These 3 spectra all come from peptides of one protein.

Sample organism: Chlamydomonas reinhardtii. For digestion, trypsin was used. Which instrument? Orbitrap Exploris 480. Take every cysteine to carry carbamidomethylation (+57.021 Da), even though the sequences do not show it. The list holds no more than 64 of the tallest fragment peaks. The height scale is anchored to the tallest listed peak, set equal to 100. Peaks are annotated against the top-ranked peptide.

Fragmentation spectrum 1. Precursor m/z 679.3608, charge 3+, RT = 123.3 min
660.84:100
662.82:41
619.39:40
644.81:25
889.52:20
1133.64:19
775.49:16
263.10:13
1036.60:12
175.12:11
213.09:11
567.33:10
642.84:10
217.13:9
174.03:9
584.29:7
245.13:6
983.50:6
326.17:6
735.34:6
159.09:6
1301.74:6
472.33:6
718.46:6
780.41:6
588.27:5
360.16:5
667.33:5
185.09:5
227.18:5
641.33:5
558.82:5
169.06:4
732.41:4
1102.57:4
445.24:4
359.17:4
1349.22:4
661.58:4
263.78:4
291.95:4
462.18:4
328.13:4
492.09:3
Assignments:
mz,ion
175.12,y1
263.10,b2
326.17,internal-PDI
359.17,internal-PFN
360.16,internal-DFP
472.33,y4
558.82,y10-17^2+
567.33,y10^2+
584.29,internal-PAPFNG
619.39,y5
718.46,y6
735.34,b6
775.49,y7
889.52,y8
1036.60,y9
1133.64,y10
1301.74,y12
Proposed sequence: FDFPDIPAPFNGVFAILR
Reliability: 0.99

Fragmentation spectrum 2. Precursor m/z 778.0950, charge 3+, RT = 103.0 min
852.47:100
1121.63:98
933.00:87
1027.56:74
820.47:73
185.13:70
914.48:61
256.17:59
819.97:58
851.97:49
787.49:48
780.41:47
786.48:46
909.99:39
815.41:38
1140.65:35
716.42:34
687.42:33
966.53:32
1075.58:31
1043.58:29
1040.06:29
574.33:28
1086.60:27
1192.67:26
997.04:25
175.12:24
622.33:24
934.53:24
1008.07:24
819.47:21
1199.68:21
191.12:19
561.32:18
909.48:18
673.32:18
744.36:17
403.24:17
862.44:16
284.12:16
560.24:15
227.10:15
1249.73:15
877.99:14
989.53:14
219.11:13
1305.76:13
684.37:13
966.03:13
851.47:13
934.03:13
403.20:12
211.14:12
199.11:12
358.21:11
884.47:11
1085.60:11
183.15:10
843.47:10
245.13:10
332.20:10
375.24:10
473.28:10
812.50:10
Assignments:
mz,ion
175.12,y1
185.13,b2
256.17,b3
375.24,a4
403.24,b4
473.28,y4
574.33,y5
687.42,y6
786.48,y7
819.47,y15-64^2+
851.47,y15^2+
966.03,b18^2+
Proposed sequence: ALAFIDPDRLSM(+15.99)TVVLTALNR
Reliability: 0.99

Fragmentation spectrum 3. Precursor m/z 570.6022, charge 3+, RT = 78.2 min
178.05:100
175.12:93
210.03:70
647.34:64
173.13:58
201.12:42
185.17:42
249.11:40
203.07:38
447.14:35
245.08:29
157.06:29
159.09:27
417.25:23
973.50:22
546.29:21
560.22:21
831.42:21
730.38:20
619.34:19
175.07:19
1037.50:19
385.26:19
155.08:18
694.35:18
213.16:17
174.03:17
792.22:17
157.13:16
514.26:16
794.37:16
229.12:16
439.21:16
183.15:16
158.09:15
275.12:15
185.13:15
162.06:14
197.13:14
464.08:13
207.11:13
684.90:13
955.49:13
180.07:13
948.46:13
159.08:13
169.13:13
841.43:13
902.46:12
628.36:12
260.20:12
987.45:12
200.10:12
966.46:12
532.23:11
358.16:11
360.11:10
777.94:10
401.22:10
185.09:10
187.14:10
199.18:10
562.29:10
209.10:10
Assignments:
mz,ion
158.09,y1-17
175.07,a2
175.12,y1
203.07,b2
358.16,internal-EDI
360.11,internal-DED
417.25,y3
439.21,y7-18^2+
447.14,b4
532.23,a5
546.29,y4
560.22,b5
647.34,y5
730.38,y6-64
794.37,y6
831.42,y7-64
902.46,y8-64
948.46,y8-18
966.46,y8
973.50,y9-64
1037.50,y9
Proposed sequence: SDEDIIAATM(+15.99)TELER
Reliability: 0.99

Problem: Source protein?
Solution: Phytoene dehydrogenase (PDS, Q6J213).

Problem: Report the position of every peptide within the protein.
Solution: FDFPDIPAPFNGVFAILR (171-188), ALAFIDPDRLSMTVVLTALNR (248-268), SDEDIIAATMTELER (431-445).

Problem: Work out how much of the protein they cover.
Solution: 54 of 564 residues covered (10%).